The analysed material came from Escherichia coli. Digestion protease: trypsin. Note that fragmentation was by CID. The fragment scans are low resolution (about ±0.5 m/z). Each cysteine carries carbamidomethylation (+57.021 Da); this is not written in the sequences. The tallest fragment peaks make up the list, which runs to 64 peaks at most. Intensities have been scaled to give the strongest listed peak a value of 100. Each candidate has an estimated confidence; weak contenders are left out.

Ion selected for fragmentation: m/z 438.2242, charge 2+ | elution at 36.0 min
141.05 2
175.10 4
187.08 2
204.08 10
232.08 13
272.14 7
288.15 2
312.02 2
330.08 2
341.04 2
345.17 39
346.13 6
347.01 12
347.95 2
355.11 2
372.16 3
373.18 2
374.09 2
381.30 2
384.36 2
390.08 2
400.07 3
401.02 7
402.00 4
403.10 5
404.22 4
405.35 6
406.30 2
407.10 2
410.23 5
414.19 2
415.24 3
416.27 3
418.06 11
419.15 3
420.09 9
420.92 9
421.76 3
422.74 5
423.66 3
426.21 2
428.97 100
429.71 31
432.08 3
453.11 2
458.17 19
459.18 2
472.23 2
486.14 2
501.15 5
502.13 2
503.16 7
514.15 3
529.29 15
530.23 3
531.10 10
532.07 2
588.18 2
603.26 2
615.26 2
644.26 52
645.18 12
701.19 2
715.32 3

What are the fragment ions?
y1 +R	175.10
y2 +I	288.15
y3 +G	345.17
y4 +I	458.17
y5 +A	529.29
y6 +D	644.26
y7 +A	715.32
b2 +CA	232.08
b3 +D	347.01
b4 +A	418.06
b5 +I	531.10
b6 +G	588.18
b7 +I	701.19
b4-H2O	400.07
a2	204.08
a4	390.08
a5	503.16
parent-H2O^2	428.97
b4 isotope	419.15
y4 isotope	459.18
y5 isotope	530.23
b5 isotope	532.07
y6 isotope	645.18

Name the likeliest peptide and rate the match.
CADAIGIR - 99%

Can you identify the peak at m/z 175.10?
Identity of m/z 175.10: y1 - the last residue (R), charge 1+.

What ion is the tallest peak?
The identity of the m/z 428.97 peak is parent-H2O^2: the whole peptide after loss of water.